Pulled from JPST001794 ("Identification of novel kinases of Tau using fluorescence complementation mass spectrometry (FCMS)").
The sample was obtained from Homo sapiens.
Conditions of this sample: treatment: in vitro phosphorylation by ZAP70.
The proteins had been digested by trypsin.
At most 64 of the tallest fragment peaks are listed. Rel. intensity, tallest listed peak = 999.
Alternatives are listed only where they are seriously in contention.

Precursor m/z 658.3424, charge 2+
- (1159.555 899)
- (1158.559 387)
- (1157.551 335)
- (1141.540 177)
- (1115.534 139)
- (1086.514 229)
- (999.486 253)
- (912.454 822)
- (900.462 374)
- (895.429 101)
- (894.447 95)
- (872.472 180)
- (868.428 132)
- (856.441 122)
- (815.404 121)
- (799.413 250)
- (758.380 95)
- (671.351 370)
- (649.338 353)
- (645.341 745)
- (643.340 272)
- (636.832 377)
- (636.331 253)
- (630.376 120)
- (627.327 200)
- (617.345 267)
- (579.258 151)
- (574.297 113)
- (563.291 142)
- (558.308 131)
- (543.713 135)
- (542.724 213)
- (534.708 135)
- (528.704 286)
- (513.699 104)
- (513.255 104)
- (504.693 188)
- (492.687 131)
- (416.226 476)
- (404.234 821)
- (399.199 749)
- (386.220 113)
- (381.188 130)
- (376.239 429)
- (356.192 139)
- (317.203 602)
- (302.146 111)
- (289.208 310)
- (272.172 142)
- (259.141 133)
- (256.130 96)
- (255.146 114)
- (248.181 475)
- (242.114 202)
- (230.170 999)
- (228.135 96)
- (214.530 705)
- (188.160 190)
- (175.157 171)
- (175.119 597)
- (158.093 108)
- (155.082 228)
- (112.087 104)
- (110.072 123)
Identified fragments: 112.087 (imm(R-NH3)); 155.082 (internal-PG); 158.093 (y1-NH3); 175.119 (y1); 230.170 (cleaved tag); 242.114 (internal-SPG); 256.130 (internal-PGT); 289.208 (a1); 302.146 (y3-NH3); 317.203 (b1); 376.239 (a2); 386.220 (b2-H2O); 399.199 (y4-NH3); 404.234 (b2); 416.226 (y4); 558.308 (b4); 574.297 (y6); 617.345 (a5); 627.327 (b5-H2O); 645.341 (b5); 649.338 (p-H2O²⁺); 671.351 (y7); 758.380 (y8); 799.413 (b7); 815.404 (y9); 872.472 (a8); 894.447 (y10-H2O); 895.429 (y10-NH3); 900.462 (b8); 912.454 (y10); 999.486 (y11)
Candidate: (tmt)-SSPGSPGTPGSR
Reliability: almost certain
Modified residues: a TMT 6/10/11-plex tag on the N-terminus
Formula: C51[13C]4H91N16[15N]O20
Theoretical neutral mass: 1314.6731 Da
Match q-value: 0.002
Source protein: Microtubule-associated protein tau (MAPT, P10636)
Neutral mass: 1314.670 Da
Cleavage: one end was not made by the enzyme
Stretches of unproven order: P9-S11